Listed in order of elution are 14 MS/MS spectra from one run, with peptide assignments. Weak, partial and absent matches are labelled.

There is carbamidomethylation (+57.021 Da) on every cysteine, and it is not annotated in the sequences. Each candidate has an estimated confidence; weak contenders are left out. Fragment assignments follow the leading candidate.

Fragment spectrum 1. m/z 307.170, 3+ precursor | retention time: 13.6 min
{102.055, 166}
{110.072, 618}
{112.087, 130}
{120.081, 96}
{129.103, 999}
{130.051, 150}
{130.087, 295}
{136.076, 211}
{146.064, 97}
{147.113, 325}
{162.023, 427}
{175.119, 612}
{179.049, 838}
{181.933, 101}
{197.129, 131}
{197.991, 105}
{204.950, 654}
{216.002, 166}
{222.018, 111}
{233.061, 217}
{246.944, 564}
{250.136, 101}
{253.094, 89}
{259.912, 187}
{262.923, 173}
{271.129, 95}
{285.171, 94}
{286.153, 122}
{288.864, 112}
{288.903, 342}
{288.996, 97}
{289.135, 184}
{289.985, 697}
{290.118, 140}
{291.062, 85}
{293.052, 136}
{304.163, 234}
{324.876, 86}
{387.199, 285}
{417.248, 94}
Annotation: nothing assigned
First choice: no reliable match

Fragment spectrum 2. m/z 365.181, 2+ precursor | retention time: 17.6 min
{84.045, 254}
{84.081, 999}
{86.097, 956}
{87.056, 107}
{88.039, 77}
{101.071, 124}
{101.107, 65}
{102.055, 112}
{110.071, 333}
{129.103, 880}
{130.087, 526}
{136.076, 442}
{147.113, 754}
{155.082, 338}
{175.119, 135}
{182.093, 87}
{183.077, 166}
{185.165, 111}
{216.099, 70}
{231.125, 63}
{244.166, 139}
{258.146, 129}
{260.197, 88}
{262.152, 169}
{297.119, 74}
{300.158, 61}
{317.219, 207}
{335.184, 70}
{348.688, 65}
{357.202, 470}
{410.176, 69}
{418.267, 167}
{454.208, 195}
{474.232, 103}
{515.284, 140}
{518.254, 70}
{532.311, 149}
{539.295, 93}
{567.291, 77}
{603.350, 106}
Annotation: 147.11: y1; 454.21: b5; 129.10: y1-H2O; 130.09: y1-NH3; 258.15: y2-H2O; 84.05: imm E-H2O; 84.08: imm K-NH3; 101.11: imm K; 102.06: imm E; 110.07: imm H
First choice: TGHASEK
Certainty: tentative

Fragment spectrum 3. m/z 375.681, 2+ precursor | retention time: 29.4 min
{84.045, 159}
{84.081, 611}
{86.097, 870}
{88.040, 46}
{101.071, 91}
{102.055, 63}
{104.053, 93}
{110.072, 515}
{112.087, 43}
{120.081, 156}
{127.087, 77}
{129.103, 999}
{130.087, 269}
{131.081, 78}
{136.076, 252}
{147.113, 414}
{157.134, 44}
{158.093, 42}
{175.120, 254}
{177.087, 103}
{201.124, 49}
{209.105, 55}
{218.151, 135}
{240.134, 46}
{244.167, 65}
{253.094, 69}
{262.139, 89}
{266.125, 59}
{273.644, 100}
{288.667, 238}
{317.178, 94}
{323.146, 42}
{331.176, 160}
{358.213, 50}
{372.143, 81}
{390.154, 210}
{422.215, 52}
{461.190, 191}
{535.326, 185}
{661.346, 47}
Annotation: nothing assigned
First choice: unknown

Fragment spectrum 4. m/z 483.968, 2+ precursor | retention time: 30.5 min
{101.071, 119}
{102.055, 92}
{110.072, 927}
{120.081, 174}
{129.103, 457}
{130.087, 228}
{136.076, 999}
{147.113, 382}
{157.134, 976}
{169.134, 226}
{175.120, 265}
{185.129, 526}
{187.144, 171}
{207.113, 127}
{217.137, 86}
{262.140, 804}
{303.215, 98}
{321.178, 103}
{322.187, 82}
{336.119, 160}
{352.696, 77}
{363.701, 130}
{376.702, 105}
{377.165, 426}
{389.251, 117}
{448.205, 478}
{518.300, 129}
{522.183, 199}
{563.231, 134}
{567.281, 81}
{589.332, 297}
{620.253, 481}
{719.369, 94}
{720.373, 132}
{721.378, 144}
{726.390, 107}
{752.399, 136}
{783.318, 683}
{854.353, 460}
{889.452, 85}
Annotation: nothing assigned
First choice: not identified

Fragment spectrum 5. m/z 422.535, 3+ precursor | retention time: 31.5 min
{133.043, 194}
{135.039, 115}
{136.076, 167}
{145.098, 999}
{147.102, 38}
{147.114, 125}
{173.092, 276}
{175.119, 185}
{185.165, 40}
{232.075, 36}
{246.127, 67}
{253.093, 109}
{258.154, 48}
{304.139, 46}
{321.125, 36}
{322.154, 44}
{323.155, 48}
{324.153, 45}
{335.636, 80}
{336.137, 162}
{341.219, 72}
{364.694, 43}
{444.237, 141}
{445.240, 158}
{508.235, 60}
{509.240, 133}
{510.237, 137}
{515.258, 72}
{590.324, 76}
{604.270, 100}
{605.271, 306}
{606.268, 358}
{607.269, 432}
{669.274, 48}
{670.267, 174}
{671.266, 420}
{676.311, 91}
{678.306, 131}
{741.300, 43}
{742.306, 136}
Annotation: nothing assigned
First choice: no peptide assigned

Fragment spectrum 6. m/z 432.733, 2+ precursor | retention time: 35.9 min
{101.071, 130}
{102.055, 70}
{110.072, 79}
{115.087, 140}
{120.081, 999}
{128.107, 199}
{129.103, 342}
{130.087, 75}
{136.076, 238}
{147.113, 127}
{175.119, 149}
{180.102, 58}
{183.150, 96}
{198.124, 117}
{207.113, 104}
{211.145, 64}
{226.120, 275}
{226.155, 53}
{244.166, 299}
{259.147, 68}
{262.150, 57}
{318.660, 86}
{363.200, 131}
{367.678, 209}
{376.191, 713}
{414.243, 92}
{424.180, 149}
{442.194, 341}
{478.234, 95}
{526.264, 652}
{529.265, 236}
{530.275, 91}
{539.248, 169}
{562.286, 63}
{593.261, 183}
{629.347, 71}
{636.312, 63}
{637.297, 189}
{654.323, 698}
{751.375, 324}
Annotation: 175.12: y1; 262.15: y2; 363.20: y3; 526.26: y4; 654.32: y5; 751.38: y6; 376.19: y6(2+); 211.15: b2; 636.31: y5-H2O; 637.30: y5-NH3; 318.66: y5-H2O(2+); 367.68: y6-NH3(2+); 183.15: a2; 198.12: PQ-CO internal; 226.12: PQ internal; 101.07: imm Q; 136.08: imm Y
First choice: LPQYTSR
Certainty: firm
Modified residues: none
Intensity explained: 51%
Protein: Major facilitator superfamily (MFS) profile domain-containing protein (101738278, A0A8R2AUR7)

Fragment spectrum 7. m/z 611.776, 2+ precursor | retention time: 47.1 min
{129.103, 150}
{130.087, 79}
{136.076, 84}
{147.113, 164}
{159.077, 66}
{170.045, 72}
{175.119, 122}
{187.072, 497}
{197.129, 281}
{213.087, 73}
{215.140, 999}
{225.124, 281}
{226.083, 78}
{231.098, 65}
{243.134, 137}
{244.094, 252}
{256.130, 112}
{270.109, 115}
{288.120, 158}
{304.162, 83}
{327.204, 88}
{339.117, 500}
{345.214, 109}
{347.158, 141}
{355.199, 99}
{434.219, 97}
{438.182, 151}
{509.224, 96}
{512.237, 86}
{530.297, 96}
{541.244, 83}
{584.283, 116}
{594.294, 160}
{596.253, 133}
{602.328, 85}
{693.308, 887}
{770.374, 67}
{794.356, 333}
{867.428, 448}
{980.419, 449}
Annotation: nothing assigned
First choice: no peptide assigned

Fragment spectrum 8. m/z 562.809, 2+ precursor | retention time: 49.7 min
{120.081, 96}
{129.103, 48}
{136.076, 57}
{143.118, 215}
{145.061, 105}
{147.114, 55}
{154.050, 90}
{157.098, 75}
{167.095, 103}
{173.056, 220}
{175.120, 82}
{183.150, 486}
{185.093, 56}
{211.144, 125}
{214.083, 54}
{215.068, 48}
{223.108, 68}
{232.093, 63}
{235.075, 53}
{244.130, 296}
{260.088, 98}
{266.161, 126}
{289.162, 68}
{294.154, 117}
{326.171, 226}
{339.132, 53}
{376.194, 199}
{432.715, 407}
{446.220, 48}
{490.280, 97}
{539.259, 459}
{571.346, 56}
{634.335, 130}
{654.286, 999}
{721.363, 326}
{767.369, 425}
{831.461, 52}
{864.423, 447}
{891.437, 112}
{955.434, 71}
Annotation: nothing assigned
First choice: none found

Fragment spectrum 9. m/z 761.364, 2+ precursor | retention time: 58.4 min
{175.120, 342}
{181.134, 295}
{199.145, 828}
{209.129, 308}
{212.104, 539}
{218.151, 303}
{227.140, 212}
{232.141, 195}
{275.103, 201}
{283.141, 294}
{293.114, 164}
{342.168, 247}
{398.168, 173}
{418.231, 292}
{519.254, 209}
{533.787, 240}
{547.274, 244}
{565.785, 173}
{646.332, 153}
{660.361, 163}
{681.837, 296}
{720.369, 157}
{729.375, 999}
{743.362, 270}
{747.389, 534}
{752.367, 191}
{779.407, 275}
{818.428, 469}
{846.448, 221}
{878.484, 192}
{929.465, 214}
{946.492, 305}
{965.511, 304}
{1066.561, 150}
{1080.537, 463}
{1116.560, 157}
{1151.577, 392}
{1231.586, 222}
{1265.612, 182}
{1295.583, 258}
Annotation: 175.12: y1; 646.33: y5; 846.45: y7; 752.37: prec-H2O(2+)
First choice: GEVDQFSLQSQQR
Certainty: tentative

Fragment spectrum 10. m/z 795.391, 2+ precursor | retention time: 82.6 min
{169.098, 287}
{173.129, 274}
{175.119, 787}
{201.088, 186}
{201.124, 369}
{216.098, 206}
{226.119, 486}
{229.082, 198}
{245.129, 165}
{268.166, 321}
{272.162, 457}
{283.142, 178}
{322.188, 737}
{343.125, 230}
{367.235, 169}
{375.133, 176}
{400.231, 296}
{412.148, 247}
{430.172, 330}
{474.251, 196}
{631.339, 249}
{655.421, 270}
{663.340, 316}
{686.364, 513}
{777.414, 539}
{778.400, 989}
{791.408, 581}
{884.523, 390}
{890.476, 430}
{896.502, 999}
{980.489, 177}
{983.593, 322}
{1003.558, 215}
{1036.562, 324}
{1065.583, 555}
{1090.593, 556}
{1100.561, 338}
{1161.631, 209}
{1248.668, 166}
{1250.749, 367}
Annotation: 175.12: y1; 686.36: y5; 400.23: y6(2+); 896.50: y7; 1100.56: y9; 663.34: y11(2+); 1036.56: y9-CH4SO; 631.34: y11-CH4SO(2+); 283.14: PQG internal
First choice: YTPQGM(ox)PIPEWVR
Certainty: good
Modified residues: oxidation on M6
Intensity explained: 27%
Protein: Putative cuticle protein (BmorCPH1, C0H6F7)

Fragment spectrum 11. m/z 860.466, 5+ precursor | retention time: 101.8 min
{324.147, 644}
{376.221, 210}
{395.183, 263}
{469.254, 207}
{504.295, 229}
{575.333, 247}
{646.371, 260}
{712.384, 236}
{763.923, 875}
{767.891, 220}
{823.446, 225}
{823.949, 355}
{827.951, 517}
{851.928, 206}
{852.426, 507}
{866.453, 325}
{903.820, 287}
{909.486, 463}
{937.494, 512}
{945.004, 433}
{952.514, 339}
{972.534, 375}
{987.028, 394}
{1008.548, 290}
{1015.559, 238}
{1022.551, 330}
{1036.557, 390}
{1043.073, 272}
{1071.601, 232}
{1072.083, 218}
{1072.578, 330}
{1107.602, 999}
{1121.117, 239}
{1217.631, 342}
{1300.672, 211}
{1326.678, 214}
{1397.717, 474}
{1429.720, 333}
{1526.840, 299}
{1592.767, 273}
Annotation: nothing assigned
First choice: no confident match

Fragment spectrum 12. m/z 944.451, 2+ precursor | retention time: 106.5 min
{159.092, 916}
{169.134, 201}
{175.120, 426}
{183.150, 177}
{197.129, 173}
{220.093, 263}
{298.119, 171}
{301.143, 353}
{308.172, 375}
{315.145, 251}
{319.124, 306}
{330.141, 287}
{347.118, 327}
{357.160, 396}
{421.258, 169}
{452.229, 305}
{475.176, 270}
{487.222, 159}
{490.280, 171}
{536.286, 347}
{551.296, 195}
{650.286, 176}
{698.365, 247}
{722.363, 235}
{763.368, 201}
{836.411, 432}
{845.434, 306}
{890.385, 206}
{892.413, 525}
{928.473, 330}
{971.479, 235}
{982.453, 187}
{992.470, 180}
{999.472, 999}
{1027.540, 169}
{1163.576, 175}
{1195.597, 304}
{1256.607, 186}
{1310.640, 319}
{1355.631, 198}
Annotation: nothing assigned
First choice: none found

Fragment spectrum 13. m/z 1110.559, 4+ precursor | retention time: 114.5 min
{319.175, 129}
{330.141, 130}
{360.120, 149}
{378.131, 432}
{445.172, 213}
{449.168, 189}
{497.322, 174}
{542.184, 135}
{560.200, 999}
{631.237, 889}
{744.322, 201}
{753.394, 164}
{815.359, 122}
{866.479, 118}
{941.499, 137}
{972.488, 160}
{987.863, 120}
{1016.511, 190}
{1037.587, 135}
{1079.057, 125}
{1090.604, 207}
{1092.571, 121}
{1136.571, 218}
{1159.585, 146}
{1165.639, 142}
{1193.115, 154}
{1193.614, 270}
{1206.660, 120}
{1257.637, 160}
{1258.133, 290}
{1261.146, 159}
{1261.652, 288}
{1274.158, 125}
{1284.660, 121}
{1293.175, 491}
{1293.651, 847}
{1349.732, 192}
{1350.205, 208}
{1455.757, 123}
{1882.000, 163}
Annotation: 497.32: y4; 1455.76: y13; 1882.00: y17; 941.50: y17(2+); 1159.59: y21(2+)
First choice: QAMQTILSELNPGDYFSILSFDSDVLVTDIADADKEPPKR
Certainty: tentative

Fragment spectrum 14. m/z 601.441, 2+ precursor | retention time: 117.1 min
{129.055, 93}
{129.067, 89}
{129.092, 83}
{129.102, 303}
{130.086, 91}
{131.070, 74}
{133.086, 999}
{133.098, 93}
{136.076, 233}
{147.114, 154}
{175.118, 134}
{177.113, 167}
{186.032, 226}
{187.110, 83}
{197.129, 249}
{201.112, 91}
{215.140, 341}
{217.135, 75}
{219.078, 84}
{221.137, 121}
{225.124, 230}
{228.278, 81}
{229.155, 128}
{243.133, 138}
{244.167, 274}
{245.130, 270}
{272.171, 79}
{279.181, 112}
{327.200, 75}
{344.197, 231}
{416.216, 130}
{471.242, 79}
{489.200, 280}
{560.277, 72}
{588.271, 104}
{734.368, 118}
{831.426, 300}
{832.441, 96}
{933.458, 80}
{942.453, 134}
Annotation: nothing assigned
First choice: unknown

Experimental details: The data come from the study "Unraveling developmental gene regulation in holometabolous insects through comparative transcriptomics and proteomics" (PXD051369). Organism(s): Bombyx mori. Conditions of this sample: material: whole animal; time: pupa, day 3 post-pupation; stage: pupa. The digestion used trypsin. Setup: Orbitrap Exploris 480, HCD.